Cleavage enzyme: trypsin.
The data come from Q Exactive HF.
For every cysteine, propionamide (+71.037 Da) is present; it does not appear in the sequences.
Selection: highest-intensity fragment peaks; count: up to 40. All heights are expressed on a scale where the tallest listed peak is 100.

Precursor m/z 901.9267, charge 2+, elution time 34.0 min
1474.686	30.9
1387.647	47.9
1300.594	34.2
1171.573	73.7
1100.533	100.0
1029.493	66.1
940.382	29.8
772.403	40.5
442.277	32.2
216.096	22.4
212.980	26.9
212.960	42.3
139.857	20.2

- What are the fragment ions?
  * 216.096 = b3
* 442.277 = y4
* 772.403 = y7
* 1029.493 = y9
* 1100.533 = y10
* 1171.573 = y11
* 1300.594 = y12
* 1387.647 = y13
* 1474.686 = y14

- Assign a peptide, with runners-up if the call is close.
  AGSLSSEAAQEDTNGPLR
Est. probability: 99%

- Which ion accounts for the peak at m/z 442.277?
  Ion y4 is the peak at m/z 442.277: the last 4 residues (GPLR), charge 1+.

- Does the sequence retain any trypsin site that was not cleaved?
  The peptide contains none.

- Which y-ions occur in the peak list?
  y4, y7, y9, y10, y11, y12, y13 and y14.